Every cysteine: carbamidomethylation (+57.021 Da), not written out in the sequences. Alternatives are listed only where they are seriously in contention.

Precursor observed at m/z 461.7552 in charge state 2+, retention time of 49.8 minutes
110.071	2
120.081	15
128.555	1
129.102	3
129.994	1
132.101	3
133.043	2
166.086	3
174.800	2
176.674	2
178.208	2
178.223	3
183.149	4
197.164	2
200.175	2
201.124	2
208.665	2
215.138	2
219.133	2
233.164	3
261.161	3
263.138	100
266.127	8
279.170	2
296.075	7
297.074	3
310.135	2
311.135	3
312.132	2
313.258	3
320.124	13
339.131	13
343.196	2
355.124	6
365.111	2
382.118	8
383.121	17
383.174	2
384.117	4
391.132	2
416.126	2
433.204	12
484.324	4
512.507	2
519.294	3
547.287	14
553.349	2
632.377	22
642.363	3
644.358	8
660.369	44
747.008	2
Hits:
- KVDGFLPF (0.98)
Mods: none; Molecular formula: C46H67N9O11; Monoisotopic mass: 921.4960 Da; Explained intensity: 63%; Cleavages seen: 4 of 7; Termini: one end was not made by the enzyme; Residues the ladder does not order: K1-D3, G4-F5
Assignments: 120.08 [imm. F], 166.09 [y1], 200.18 [a2], 233.16 [int. FL-CO], 261.16 [int. FL], 263.14 [y2], 320.12 [int. DGF], 343.20 [b3], 433.20 [int. DGFL], 519.29 [a5], 547.29 [b5], 632.38 [a6], 642.36 [b6-H2O], 660.37 [b6]

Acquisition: The sample: run type: standard; material: synthetic tryptic peptide pool. Peptides were fragmented with HCD and the spectra were recorded on Orbitrap Fusion ETD. Source: synthetic peptides.